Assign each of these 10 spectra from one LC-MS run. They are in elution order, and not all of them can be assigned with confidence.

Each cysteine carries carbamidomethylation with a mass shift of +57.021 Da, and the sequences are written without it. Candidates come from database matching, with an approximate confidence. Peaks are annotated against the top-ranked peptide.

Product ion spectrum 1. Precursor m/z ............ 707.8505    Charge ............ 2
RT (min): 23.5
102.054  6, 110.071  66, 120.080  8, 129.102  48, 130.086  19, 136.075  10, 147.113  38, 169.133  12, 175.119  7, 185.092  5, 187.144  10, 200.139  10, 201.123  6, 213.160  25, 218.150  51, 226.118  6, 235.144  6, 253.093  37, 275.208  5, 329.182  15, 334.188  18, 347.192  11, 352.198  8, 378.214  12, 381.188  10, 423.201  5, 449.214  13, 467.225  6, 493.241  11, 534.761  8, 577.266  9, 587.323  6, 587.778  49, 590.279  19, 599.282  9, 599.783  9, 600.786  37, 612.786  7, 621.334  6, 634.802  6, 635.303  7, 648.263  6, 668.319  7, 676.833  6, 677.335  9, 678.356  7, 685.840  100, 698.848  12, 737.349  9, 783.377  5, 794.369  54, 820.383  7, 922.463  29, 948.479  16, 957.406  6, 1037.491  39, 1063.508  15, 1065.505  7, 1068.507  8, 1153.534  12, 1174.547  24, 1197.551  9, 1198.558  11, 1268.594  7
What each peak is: 147.113 = y1, 218.150 = y2, 347.192 = y3, 590.279 = y6, 737.349 = y7, 794.369 = y8, 922.463 = y9, 1037.491 = y10, 1174.547 = y11, 587.778 = y11++, 378.214 = b3, 493.241 = b4, 621.334 = b5, 678.356 = b6, 1068.507 = b10, 534.761 = b10++, 1197.551 = b11, 599.282 = b11++, 1268.594 = b12, 634.802 = b12++, 129.102 = y1-H2O, 130.086 = y1-NH3, 200.139 = y2-H2O, 201.123 = y2-NH3, 329.182 = y3-H2O, 213.160 = a2, 698.848 = precursor-H2O++, 253.093 = int HD, 381.188 = int HDK, 102.054 = imm E, 110.071 = imm H, 120.080 = imm F, 599.783 = b11++ 13C, 635.303 = b12++ 13C, 1198.558 = b11 13C
Putative peptide: (+26.02)-TLHDKGFGGEEAK
Estimated confidence: highly likely, 85%
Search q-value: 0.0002

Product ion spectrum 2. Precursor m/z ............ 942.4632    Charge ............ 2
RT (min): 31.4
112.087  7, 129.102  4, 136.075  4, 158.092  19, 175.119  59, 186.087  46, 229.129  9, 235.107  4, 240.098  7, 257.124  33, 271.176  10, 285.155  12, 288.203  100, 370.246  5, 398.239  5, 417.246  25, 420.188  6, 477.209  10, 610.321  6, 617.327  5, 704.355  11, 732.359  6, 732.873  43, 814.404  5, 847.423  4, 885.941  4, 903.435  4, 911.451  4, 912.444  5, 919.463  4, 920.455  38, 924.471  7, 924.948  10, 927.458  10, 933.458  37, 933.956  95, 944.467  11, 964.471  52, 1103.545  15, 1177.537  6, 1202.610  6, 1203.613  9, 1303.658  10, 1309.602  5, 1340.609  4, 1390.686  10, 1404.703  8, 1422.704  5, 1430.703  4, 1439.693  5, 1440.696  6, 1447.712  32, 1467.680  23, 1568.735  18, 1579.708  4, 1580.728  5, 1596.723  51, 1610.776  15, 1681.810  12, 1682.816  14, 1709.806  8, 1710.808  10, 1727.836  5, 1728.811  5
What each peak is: nothing assigned
Putative peptide: no peptide assigned

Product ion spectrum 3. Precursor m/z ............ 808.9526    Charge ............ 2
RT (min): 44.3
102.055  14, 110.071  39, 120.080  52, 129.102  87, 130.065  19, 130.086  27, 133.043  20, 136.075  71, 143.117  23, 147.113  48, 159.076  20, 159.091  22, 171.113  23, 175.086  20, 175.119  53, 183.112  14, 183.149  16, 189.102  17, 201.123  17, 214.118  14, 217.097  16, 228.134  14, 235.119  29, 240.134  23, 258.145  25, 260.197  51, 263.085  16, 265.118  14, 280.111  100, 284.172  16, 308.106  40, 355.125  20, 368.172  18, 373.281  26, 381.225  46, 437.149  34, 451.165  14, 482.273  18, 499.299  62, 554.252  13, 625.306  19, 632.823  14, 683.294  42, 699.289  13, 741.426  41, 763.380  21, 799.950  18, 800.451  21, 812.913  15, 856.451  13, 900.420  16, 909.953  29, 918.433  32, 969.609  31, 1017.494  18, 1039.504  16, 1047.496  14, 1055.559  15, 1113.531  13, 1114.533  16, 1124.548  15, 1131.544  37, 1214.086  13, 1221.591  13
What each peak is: 147.113 = y1, 260.197 = y2, 373.281 = y3, 969.609 = y9, 918.433 = b9, 1017.494 = b10, 1131.544 = b11, 129.102 = y1-H2O, 130.086 = y1-NH3, 355.125 = b4-H2O, 900.420 = b9-H2O, 1113.531 = b11-H2O, 799.950 = precursor-H2O++, 102.055 = imm E, 120.080 = imm F, 800.451 = precursor-H2O++ 13C, 1114.533 = b11-H2O 13C
Putative peptide: (+42.01)-EGSGFKGNVVNIILK
Estimated confidence: more likely than not, 70%

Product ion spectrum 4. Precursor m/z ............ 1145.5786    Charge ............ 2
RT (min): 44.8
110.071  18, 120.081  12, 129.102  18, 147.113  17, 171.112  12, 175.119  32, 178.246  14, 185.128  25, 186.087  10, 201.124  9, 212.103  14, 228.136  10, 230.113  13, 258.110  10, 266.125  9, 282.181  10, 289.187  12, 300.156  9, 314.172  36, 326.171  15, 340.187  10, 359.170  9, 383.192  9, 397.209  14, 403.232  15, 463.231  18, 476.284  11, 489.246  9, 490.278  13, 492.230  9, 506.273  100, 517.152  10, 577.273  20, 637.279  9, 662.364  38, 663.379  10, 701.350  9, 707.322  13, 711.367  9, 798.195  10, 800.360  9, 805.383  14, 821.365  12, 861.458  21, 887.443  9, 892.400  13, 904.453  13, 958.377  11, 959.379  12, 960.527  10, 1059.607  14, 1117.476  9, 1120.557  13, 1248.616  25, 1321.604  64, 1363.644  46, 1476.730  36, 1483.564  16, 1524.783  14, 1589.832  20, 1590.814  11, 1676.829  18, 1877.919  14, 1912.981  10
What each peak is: 175.119 = y1, 506.273 = y4, 662.364 = y6, 861.458 = y8, 960.527 = y9, 1120.557 = y10, 1248.616 = y11, 1363.644 = y12, 1476.730 = y13, 1877.919 = y17, 185.128 = b2, 314.172 = b3, 701.350 = b7, 489.246 = y4-NH3, 171.112 = int VA, 186.087 = int QG, 201.124 = int SI, 300.156 = int AEV, 120.081 = imm F
Putative peptide: LAEVSNSIIDQCVAQGVP(+15.99)FAR
Estimated confidence: more likely than not, 70%

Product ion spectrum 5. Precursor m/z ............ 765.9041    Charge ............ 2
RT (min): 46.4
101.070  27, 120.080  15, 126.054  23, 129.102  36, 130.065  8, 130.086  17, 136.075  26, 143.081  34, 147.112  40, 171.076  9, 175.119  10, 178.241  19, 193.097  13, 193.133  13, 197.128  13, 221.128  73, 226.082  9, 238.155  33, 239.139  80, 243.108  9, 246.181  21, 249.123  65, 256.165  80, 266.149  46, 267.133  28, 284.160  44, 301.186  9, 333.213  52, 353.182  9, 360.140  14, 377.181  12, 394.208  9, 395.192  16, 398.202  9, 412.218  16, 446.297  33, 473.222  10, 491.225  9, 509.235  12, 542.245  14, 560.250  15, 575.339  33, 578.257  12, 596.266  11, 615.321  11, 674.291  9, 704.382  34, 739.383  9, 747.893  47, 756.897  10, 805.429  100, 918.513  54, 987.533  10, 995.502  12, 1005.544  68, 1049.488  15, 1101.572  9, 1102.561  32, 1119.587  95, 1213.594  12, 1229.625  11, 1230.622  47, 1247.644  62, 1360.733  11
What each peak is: nothing assigned
Putative peptide: unidentified

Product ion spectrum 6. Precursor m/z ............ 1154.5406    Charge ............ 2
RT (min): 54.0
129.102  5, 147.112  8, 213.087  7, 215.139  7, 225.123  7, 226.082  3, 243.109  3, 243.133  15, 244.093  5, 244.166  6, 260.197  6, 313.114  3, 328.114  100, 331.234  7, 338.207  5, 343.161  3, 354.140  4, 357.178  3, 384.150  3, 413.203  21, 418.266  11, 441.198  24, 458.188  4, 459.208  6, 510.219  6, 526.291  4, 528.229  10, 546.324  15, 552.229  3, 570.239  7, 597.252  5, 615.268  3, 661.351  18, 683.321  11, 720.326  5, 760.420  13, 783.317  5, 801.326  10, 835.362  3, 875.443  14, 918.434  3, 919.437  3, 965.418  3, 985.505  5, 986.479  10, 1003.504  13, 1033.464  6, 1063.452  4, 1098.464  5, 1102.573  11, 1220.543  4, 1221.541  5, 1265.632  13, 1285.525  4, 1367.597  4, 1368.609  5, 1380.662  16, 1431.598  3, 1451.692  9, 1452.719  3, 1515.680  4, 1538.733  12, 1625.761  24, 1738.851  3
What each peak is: 147.112 = y1, 260.197 = y2, 331.234 = y3, 418.266 = y4, 546.324 = y5, 661.351 = y6, 760.420 = y7, 875.443 = y8, 1003.504 = y9, 1102.573 = y10, 1265.632 = y11, 1380.662 = y12, 1451.692 = y13, 1538.733 = y14, 1625.761 = y15, 1738.851 = y16, 243.133 = b2, 570.239 = b5, 683.321 = b6, 129.102 = y1-H2O, 986.479 = y9-NH3, 918.434 = y17-H2O++, 225.123 = b2-H2O, 552.229 = b5-H2O, 215.139 = a2, 213.087 = int PD, 244.093 = int QD, 328.114 = int PDD, 343.161 = int VQD, 441.198 = int LPDD, 458.188 = int QDVD, 528.229 = int PDDIS
Putative peptide: (+42.01)-SLPDDISSADYVQDVDQSALK
Estimated confidence: more likely than not, 80%

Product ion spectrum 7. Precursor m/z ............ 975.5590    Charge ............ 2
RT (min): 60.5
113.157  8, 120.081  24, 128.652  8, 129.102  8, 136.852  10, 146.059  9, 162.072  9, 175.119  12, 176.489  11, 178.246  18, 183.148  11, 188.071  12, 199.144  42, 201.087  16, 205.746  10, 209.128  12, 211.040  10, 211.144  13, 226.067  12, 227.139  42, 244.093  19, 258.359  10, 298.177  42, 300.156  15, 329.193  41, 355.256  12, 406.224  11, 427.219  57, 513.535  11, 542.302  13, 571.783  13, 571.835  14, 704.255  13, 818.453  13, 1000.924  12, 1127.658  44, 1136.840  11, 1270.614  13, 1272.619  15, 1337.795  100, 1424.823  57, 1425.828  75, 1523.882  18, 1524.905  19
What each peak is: 175.119 = y1, 329.193 = y3, 542.302 = y5, 818.453 = y7, 1127.658 = y10, 1337.795 = y12, 1424.823 = y13, 1523.882 = y14, 227.139 = b2, 298.177 = b3, 427.219 = b4, 209.128 = b2-H2O, 199.144 = a2, 183.148 = int PL-CO, 201.087 = int AE, 211.144 = int PL, 300.156 = int AEV, 1425.828 = y13 13C
Putative peptide: (+42.01)-AIAEVSPLPIVLYNVPGR
Estimated confidence: highly likely, 85%
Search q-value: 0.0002

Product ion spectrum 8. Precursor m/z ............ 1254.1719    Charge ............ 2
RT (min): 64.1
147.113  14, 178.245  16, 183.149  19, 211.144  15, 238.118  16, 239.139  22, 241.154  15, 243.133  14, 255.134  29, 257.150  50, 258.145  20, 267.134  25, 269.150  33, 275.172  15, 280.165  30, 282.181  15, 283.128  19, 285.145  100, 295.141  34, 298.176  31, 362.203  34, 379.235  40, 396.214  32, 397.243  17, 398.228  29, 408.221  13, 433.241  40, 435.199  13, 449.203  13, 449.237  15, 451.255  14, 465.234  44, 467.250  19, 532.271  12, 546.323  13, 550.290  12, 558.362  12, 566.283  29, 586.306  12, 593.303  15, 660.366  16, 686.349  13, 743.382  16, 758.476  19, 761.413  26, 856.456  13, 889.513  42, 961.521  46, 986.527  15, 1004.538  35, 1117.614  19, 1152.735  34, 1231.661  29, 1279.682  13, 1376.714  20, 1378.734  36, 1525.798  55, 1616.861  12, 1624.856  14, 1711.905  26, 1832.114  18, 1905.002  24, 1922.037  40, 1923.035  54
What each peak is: 147.113 = y1, 275.172 = y2, 362.203 = y3, 433.241 = y4, 546.323 = y5, 660.366 = y6, 761.413 = y7, 889.513 = y8, 1004.538 = y9, 1117.614 = y10, 1231.661 = y11, 1378.734 = y12, 1525.798 = y13, 1624.856 = y14, 1711.905 = y15, 856.456 = y15++, 1922.037 = y17, 961.521 = y17++, 285.145 = b2, 398.228 = b3, 586.306 = b5, 258.145 = y2-NH3, 986.527 = y9-H2O, 1905.002 = y17-NH3, 267.134 = b2-H2O, 467.250 = b4-H2O, 257.150 = a2, 183.149 = int PI-CO, 211.144 = int PI, 280.165 = int PIS-H2O, 298.176 = int PIS, 397.243 = int PISV, 1923.035 = y17 13C
Putative peptide: (+42.01)-ELISTPISVFFNIDKTNIASQK
Estimated confidence: more likely than not, 70%

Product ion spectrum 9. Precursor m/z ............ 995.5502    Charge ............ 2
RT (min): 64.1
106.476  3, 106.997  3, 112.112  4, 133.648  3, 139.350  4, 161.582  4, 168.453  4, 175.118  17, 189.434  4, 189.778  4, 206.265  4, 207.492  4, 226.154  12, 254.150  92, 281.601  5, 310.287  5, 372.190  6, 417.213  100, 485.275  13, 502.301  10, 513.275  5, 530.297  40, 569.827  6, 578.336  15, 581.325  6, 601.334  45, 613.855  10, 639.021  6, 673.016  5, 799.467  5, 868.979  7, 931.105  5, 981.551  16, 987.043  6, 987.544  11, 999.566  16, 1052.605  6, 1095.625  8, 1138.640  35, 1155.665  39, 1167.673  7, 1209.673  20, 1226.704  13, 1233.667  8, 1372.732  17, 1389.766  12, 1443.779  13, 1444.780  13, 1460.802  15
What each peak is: 175.118 = y1, 1155.665 = y10, 578.336 = y10++, 1226.704 = y11, 613.855 = y11++, 1389.766 = y12, 1460.802 = y13, 868.979 = y15++, 254.150 = b2, 417.213 = b3, 530.297 = b4, 601.334 = b5, 799.467 = y7-NH3, 1138.640 = y10-NH3, 569.827 = y10-NH3++, 1209.673 = y11-NH3, 1372.732 = y12-NH3, 1443.779 = y13-NH3, 513.275 = b4-NH3, 112.112 = a1, 226.154 = a2, 502.301 = a4, 987.043 = precursor-NH3++, 581.325 = int PEIAAV, 987.544 = precursor-NH3++ 13C, 1444.780 = y13-NH3 13C
Putative peptide: (+26.02)-INYLAYAPEIAAVMLRR
Estimated confidence: about even, 40%

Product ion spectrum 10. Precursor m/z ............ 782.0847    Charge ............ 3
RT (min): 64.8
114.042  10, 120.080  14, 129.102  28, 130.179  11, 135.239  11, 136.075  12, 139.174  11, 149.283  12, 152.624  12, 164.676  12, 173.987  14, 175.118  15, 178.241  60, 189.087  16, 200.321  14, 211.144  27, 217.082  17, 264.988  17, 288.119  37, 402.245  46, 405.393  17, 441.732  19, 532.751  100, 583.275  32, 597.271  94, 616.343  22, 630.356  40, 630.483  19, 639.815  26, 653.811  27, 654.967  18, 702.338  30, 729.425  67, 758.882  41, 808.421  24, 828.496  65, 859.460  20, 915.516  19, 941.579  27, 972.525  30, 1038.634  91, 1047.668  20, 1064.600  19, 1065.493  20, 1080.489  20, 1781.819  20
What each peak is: 175.118 = y1, 402.245 = y3, 630.356 = y5, 729.425 = y6, 828.496 = y7, 941.579 = y8, 1038.634 = y9, 915.516 = y16++, 972.525 = y17++, 1064.600 = y19++, 217.082 = b2, 288.119 = b3, 189.087 = a2
Putative peptide: SEALNLAVIDELPLVVIDVQR, carrying a calcium ion in place of two protons (+37.947 Da) at an undetermined site
Estimated confidence: highly likely, 90%

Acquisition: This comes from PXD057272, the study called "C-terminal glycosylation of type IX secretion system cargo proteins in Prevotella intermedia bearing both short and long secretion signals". Source organism: Prevotella intermedia ATCC 25611 = DSM 20706. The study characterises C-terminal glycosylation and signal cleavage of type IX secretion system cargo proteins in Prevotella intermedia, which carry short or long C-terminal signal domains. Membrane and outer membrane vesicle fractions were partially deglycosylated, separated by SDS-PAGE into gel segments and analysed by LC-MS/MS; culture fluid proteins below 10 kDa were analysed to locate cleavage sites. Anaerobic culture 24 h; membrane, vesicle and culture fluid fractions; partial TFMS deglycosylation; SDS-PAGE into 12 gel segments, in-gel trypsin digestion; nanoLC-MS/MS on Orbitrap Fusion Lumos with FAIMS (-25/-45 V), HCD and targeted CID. The sample: strain: ATCC 25611; medium: brain-heart infusion and tryptic soy broth with hemin, vitamin K and cysteine; time: 24 h growth. Enzyme: trypsin. Instrument for these spectra: Orbitrap Fusion Lumos.